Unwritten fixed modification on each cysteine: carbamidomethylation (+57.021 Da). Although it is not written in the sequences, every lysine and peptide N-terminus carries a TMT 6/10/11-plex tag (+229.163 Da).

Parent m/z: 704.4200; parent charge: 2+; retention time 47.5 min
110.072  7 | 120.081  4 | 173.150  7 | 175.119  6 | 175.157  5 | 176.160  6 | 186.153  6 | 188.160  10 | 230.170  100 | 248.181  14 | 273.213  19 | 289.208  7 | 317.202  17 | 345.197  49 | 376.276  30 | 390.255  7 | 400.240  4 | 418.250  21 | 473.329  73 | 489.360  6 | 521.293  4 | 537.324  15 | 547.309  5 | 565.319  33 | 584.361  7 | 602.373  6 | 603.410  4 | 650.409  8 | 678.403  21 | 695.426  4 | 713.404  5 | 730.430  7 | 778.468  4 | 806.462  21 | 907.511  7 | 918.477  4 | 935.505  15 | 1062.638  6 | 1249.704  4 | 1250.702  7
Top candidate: STFIQEPK
Probability correct: 0.99
Formula: C59[13C]8H108N12[15N]2O18; Mass error: +5.6 ppm; Share of listed intensity explained: 72%; Backbone bonds with an ion: 7 of 7; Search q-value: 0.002; From protein: Titin (Ttn, A2ASS6); Protein positions: 1196-1203; Organism: Mus musculus; Precursor neutral mass: 1406.825 Da; Specificity: one end was not made by the enzyme
Explained peaks:
376.276,y1
473.329,y2
602.373,y3
730.430,y4
317.202,b1
418.250,b2
565.319,b3
678.403,b4
806.462,b5
935.505,b6
584.361,y3-H2O
713.404,y4-NH3
400.240,b2-H2O
547.309,b3-H2O
918.477,b6-NH3
289.208,a1
390.255,a2
537.324,a3
650.409,a4
778.468,a5
907.511,a6
120.081,F immonium
230.170,whole tag

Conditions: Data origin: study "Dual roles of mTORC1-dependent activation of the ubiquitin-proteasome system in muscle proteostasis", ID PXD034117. Organism(s): Mus musculus. Experimental condition: material: skeletal muscle. Digestion protease: trypsin. MS instrument: Q Exactive HF.